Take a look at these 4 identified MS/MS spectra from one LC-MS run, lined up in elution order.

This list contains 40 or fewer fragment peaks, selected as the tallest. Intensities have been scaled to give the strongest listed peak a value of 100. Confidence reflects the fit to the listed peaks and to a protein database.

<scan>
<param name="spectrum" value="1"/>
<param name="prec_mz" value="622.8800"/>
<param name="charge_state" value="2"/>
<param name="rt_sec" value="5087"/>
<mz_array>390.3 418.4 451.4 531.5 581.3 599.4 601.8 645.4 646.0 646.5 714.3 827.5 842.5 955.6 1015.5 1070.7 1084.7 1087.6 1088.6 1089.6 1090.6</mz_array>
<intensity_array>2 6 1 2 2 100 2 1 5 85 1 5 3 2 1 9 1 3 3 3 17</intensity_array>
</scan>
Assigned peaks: {"y5": 599.4, "y7": 827.5, "b1": 418.4, "b2": 531.5, "b3": 646.5, "b5": 842.5, "b6": 955.6, "b7": 1070.7, "a1": 390.3}
Leading candidate: [+304.2071]-IIDPVLDR
Reliability: 99%
Runners-up: none in contention
Modifications: a TMTpro tag on the N-terminus; Cleavages seen: 6 of 7

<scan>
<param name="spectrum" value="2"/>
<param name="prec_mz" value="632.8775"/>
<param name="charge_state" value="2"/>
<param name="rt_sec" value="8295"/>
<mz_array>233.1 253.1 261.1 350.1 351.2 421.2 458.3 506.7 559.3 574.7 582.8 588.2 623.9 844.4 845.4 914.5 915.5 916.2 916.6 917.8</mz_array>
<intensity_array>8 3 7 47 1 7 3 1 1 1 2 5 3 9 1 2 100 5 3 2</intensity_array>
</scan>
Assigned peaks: {"y2": 253.1, "y3": 350.1, "y4": 421.2, "b5": 844.4, "b6": 915.5, "precursor-H2O++": 623.9, "y3 isotope": 351.2, "b5 isotope": 845.4}
Leading candidate: [+304.2071]-VVDLLAPYA
Reliability: 85%
Runners-up: none in contention
Modifications: a TMTpro tag on the N-terminus; Cleavages seen: 3 of 8

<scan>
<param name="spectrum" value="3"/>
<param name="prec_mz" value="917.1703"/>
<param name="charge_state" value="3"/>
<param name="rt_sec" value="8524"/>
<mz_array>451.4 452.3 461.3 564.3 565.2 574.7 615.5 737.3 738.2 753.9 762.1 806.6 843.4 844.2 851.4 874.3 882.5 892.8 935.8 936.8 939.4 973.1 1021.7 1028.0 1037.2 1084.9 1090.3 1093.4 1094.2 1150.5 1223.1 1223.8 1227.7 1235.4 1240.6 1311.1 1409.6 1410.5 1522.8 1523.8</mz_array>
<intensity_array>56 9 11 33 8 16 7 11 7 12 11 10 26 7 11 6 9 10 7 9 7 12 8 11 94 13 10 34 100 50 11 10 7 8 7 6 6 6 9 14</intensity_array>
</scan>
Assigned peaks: {"y1": 451.4, "y2": 564.3, "y4": 806.6, "y5": 935.8, "y7": 1227.7, "b2": 461.3, "b4": 737.3, "b5": 851.4, "b7": 1021.7, "b9": 1223.8, "b10": 1409.6, "b11": 1522.8, "b11++": 762.1, "b12++": 843.4, "b15++": 1037.2, "b16++": 1093.4, "b17++": 1150.5, "b15-H2O++": 1028.0, "y1 isotope": 452.3, "y2 isotope": 565.2, "b10 isotope": 1410.5}
Leading candidate: [+304.2071]-GVIYNGLSDWLYEEEILK[+304.2071]
Reliability: 99%
Runners-up: none in contention
Modifications: a TMTpro tag on the N-terminus and a TMTpro tag on K18; Cleavages seen: 13 of 17

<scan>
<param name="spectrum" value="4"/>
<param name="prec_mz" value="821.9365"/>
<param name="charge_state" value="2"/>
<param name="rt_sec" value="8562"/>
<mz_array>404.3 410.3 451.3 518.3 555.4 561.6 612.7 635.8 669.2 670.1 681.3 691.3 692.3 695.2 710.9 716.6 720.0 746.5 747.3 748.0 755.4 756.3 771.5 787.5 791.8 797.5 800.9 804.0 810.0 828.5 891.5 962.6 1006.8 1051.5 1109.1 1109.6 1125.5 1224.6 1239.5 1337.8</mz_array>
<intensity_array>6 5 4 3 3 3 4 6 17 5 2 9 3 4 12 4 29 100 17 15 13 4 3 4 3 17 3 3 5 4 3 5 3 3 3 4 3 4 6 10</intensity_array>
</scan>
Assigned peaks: {"y6": 681.3, "y7": 828.5, "y10": 1125.5, "y11": 1239.5, "b1": 404.3, "b2": 518.3, "b4": 716.6, "b6": 962.6, "b7": 1109.6, "b8": 1224.6, "b9": 1337.8, "b5-H2O": 797.5, "a5": 787.5}
Leading candidate: [+304.2071]-VNPTVFFDITAD
Reliability: 99%
Runners-up: none in contention
Modifications: a TMTpro tag on the N-terminus; Cleavages seen: 8 of 11

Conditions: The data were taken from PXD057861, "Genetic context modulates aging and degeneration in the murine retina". Organism of origin: Mus musculus. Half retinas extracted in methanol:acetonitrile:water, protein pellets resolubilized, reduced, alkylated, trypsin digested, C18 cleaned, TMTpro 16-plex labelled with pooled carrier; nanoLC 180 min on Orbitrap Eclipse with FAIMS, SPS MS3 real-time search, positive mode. The sample: material: retina; mixed conditions: nine mouse strains at 4, 12 and 18 months, both sexes, plus pooled carrier channel. The sample was digested using trypsin. Instrument = Orbitrap Eclipse; fragmentation = CID. Fragment m/z values are accurate only to about 0.5.